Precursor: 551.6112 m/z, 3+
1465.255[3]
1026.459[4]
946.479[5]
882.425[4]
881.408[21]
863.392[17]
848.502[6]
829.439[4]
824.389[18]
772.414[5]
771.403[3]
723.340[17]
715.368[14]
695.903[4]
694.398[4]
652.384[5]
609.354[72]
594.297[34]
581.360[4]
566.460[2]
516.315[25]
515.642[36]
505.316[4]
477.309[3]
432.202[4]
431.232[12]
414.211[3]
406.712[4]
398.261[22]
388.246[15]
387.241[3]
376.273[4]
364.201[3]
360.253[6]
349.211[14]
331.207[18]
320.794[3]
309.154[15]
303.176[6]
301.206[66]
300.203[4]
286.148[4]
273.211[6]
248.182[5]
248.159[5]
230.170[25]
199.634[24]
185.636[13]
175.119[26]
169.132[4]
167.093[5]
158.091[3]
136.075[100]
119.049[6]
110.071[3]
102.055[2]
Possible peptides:
  [TMT6plex]-APPNYGTEYQQR [99%]
Molecular formula: C70[13C]4H110N19[15N]O23
Precursor error: -2.4 ppm
Cleavages seen: 10 of 11
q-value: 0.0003
Identified fragments: 175.119 = y1 +R, 303.176 = y2 +Q, 431.232 = y3 +Q, 594.297 = y4 +Y, 723.340 = y5 +E, 824.389 = y6 +T, 881.408 = y7 +G, 301.206 = b1 +[TMT6plex]-A, 398.261 = b2 +P, 609.354 = b4 +PN, 772.414 = b5 +Y, 829.439 = b6 +G, 158.091 = y1-NH3, 286.148 = y2-NH3, 414.211 = y3-NH3, 863.392 = y7-H2O, 432.202 = y7-H2O^2, 1026.459 = y8-H2O, 273.211 = a1, 581.360 = a4, 309.154 = internal-PPN, 102.055 = imm E, 136.075 = imm Y, 230.170 = tag ion

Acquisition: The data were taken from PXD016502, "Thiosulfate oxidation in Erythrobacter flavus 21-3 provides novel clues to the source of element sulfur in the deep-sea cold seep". Taxonomy: Qipengyuania flava. Protease: trypsin. Note that the data were acquired on Q Exactive Plus with HCD fragmentation.